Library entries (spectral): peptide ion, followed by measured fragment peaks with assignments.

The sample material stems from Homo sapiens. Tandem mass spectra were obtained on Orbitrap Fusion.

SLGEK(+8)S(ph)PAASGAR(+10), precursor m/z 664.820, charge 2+
639.3492 | 100.0 = y7
708.3734 | 83.7 = y8-H3PO4
136.0620 | 80.4
615.8339 | 75.0 = parent-H3PO4^2
137.1167 | 73.2
192.0774 | 41.7
173.1286 | 38.9 = a2
796.3843 | 30.4
151.1176 | 27.1
216.0894 | 25.8
709.3668 | 24.6 = y8-H3PO4+i
173.4955 | 23.7
400.2221 | 23.3 = y4
599.2955 | 22.6
592.3193 | 20.4 = b6-H3PO4
624.8450 | 18.9
501.7347 | 18.6
1030.5380 | 18.6 = y11-H3PO4
129.1026 | 17.7
201.1237 | 16.7 = b2
258.1447 | 16.1 = b3
515.7755 | 15.6 = y11-H3PO4^2
152.0573 | 15.0
387.1903 | 14.9 = b4
564.7683 | 14.0 = y11^2
632.2966 | 13.9
471.7336 | 13.8 = y9^2
151.1593 | 13.5
598.9644 | 13.0
252.1796 | 12.9
599.6310 | 12.5
248.1497 | 11.6
471.2559 | 11.4 = y5
434.2143 | 11.1
185.1279 | 11.1 = y1
151.1487 | 10.9
844.4877 | 10.9 = y9-H3PO4
422.7432 | 10.7 = y9-H3PO4^2
599.9592 | 10.6
151.1271 | 10.6
1016.4207 | 10.5
631.6246 | 9.7
161.0604 | 9.6
585.9516 | 9.4
1287.1804 | 9.4
365.1945 | 9.2
609.1399 | 9.0
169.0602 | 8.9
305.1721 | 8.7
330.0655 | 8.5
136.1114 | 8.1
175.9261 | 7.6
141.9699 | 7.5
143.5500 | 6.5
134.0326 | 6.4
122.0322 | 6.3
Posterior probability: 99%

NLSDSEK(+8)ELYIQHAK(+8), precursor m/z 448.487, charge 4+
136.0754 | 100.0 = imm. Y
136.0616 | 81.2
362.0279 | 76.3
137.1163 | 55.1 = y1-H2O
200.1395 | 50.5 = a2
149.0233 | 43.5
604.3695 | 42.5 = y5
363.2247 | 38.3 = y3
361.0291 | 37.1
491.2857 | 31.3 = y4
360.0298 | 27.2
209.1037 | 27.1
767.4354 | 26.3 = y6
216.0876 | 26.2
474.2582 | 25.2 = y4-NH3
344.0168 | 24.4
173.4744 | 23.1
157.0606 | 23.1
152.0567 | 21.7
473.2700 | 20.2 = y4-H2O
249.1605 | 19.1
141.1021 | 19.1
226.1638 | 18.6 = y2
155.1176 | 18.3
249.0990 | 17.7
183.1124 | 17.6
129.1022 | 16.2
120.0808 | 14.9
281.1139 | 14.8
203.0664 | 14.6
363.0243 | 14.4
797.3821 | 14.1
343.0171 | 14.0
384.2180 | 13.7 = y6^2
320.1369 | 13.5
432.0895 | 12.4
137.1044 | 11.5
666.2927 | 11.0
215.1388 | 10.7
302.6877 | 10.3 = y5^2
422.4767 | 10.0
164.0934 | 9.9
248.1150 | 9.8
768.4250 | 9.7
345.0147 | 9.2
1775.6393 | 9.1
208.1552 | 8.9 = y2-H2O
1612.8124 | 8.8
880.5057 | 8.8 = y7
235.1088 | 8.7
224.0630 | 8.6
791.0938 | 8.3
228.1337 | 8.3 = b2
342.0177 | 8.3
918.1047 | 8.2
782.4026 | 8.2
345.2142 | 7.9 = y3-H2O
175.0716 | 7.7
272.0900 | 7.4
248.1483 | 7.0
266.1585 | 6.9
149.0447 | 6.9
185.1268 | 6.3
190.8150 | 6.2
171.9570 | 6.2
169.6824 | 5.9
140.2192 | 4.9
128.6891 | 4.8
125.8542 | 4.6
Posterior probability: 99%

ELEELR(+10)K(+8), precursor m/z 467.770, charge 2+
692.4055 | 100.0 = y5
215.1391 | 88.7 = a2
197.1286 | 87.6
563.3632 | 57.5 = y4
434.3207 | 49.4 = y3
458.7650 | 39.6 = parent-H2O^2
674.3934 | 29.5 = y5-H2O
556.2969 | 27.2
321.2367 | 26.1 = y2
337.7015 | 25.8 = y5-H2O^2
136.0618 | 22.4
225.1234 | 18.2 = b2-H2O
298.2116 | 17.4
538.2850 | 13.8 = int EELR(+10)
427.2546 | 12.4
243.1346 | 12.1 = b2
185.1275 | 11.0
545.3502 | 10.9 = y4-H2O
403.2482 | 10.5 = y6^2
129.1021 | 10.1
805.4892 | 9.2 = y6
303.2138 | 8.9
136.0755 | 8.7
259.0932 | 8.7 = int EE
656.3792 | 8.4
780.4123 | 8.4 = b6
354.1668 | 8.2 = b3-H2O
137.1163 | 7.6 = y1-H2O
691.4033 | 7.6
173.4713 | 7.6
155.1272 | 7.5 = y1
409.2406 | 7.1 = int ELR(+10)
241.0821 | 6.8 = int EE-H2O
141.0660 | 6.6
449.7579 | 6.5
346.7071 | 6.4 = y5^2
433.3215 | 6.2
129.0657 | 6.0
137.1035 | 6.0
442.2669 | 5.2
273.1797 | 5.1 = y4-H2O^2
520.2744 | 5.1
562.3613 | 4.9
152.0571 | 4.8
416.3043 | 4.7 = y3-H2O
175.1196 | 4.3
197.1078 | 4.3
216.0874 | 4.2
192.0771 | 3.5
328.6967 | 3.3
427.7456 | 3.2
450.2678 | 3.1
167.1031 | 3.1
418.7358 | 3.1
130.0498 | 3.1
692.8701 | 3.1
798.4229 | 3.0
320.2341 | 2.9
419.1438 | 2.9
306.1810 | 2.8
147.1133 | 2.8
372.1793 | 2.8 = b3
237.1350 | 2.7
741.3770 | 2.6
638.3650 | 2.5
249.8578 | 2.5
122.0976 | 2.3
264.1701 | 2.3
170.1188 | 2.2
263.1737 | 2.2
179.8515 | 2.1
156.0771 | 2.1
148.9367 | 1.8
128.2398 | 1.5
127.6283 | 1.5
Posterior probability: 95%

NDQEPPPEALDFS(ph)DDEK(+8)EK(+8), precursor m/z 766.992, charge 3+
136.0599 | 100.0
152.0547 | 80.4
216.0853 | 42.2
857.8945 | 37.6 = y15-H3PO4^2
809.3685 | 34.4 = y14-H3PO4^2
858.3837 | 32.1 = y14^2
232.0799 | 26.6
358.1312 | 19.4 = b3
173.4713 | 19.2
760.8484 | 13.6 = y13-H3PO4^2
136.0724 | 12.3
137.1146 | 11.2 = y1-H2O
230.0752 | 11.0 = b2
761.3384 | 10.6 = y12^2
258.1061 | 9.5
995.4572 | 9.3 = y8-H3PO4
906.8867 | 9.2 = y15^2
296.1116 | 8.4
1110.4772 | 8.4 = y9-H3PO4
1636.6700 | 8.1
161.0573 | 7.8
727.7941 | 7.6
192.0760 | 7.2
1262.9572 | 6.9
284.1649 | 6.9 = y2
195.1108 | 6.8
341.1031 | 6.7 = b3-NH3
217.0844 | 6.7
470.1521 | 6.7 = b4-NH3
549.3097 | 6.6 = y4
487.1665 | 6.5 = b4
572.2647 | 6.4
120.0795 | 6.0 = imm. F
252.3385 | 5.9
259.0404 | 5.7
241.0800 | 5.5
176.6803 | 5.2
138.3982 | 4.9
132.1282 | 4.4
135.7508 | 3.8
Posterior probability: 99%